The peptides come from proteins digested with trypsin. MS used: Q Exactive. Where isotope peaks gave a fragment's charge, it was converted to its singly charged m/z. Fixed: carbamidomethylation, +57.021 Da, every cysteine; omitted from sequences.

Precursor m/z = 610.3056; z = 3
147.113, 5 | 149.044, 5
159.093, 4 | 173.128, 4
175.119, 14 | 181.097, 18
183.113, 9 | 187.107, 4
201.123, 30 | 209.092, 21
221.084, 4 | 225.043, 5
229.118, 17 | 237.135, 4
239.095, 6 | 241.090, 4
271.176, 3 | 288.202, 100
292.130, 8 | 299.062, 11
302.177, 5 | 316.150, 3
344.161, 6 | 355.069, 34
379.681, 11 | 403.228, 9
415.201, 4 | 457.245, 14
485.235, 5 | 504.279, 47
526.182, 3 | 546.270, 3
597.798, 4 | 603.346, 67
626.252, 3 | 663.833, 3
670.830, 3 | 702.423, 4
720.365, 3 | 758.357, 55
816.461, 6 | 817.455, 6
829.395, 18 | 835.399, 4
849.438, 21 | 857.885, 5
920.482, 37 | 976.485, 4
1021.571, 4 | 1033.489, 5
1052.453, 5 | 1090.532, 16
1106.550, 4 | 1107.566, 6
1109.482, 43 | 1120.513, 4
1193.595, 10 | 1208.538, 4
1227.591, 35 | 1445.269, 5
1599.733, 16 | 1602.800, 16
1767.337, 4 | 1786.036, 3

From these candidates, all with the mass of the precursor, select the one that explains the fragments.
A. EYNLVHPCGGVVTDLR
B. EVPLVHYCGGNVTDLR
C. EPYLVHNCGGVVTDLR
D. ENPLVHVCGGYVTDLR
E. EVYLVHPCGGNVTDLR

C (EPYLVHNCGGVVTDLR). Ion matches (b and y): 9 for A, 7 for B, 14 for C, 6 for D and 7 for E.

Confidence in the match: 0.99
Fragment assignments: 173.13 int(VT-CO), 175.12 y1, 183.11 int(VT-H2O), 201.12 int(VT), 209.09 b2-H2O, 229.12 int(DL), 237.14 int(VH), 271.18 y2-NH3, 288.20 y2, 302.18 y5++, 316.15 int(VTD), 403.23 y3, 485.24 b4-H2O, 504.28 y4, 603.35 y5, 663.83 y12++, 702.42 y6, 720.37 y13++, 816.46 y8, 835.40 b7-H2O, 976.49 y9, 1052.45 b9-H2O, 1090.53 y10, 1109.48 b10-H2O, 1208.54 b11-H2O, 1227.59 y11, 1602.80 y14